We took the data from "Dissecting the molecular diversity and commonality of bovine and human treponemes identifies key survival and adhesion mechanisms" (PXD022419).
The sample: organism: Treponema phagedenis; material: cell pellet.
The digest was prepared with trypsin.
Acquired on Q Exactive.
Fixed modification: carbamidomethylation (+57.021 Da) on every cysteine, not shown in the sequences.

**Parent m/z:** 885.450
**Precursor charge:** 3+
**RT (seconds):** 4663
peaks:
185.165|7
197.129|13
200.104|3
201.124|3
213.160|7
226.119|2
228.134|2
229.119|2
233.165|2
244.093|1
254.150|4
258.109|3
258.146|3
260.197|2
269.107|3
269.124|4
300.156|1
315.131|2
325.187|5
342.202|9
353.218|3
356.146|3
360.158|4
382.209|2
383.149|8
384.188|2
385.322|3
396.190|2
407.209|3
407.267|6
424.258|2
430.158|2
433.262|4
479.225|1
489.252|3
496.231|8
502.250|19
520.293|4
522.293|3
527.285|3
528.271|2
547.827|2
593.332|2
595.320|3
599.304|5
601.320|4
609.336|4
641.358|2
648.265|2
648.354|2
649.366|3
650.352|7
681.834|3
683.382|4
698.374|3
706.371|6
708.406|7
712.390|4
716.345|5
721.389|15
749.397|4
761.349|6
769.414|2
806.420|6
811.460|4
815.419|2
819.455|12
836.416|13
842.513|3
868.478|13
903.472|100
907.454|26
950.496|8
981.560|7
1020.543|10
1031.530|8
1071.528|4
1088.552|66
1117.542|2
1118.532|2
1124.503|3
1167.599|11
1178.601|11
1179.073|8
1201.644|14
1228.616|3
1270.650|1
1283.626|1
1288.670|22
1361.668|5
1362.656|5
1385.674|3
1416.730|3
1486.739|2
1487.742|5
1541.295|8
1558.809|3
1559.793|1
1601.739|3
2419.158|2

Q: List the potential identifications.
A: MHNIPLIM(ox)VDIPFSNTVDVPEEK (high, 99%)

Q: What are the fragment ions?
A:
258.146	y2-H2O
269.107	b2
383.149	b3
496.231	b4
502.250	y4
601.320	y5
706.371	b6
716.345	y6
815.419	y7
819.455	b7
836.416	y15-NH3++
1031.530	y18++
1071.528	y19-NH3++
1117.542	y10
1361.668	y12
Looks chimeric with: VPVGAGNIVDKDGFDFLADAGADFIK, charge 3, m/z 884.45; its peaks: b2 197.129, y2 260.197, b4 353.218, y3 407.267, b5 424.258, y4 522.293, y5 593.332, b7 595.320, y6 650.352, b8 708.406, y7 721.389, y9 907.454, y10 1020.543, y11 1167.599, y15 1601.739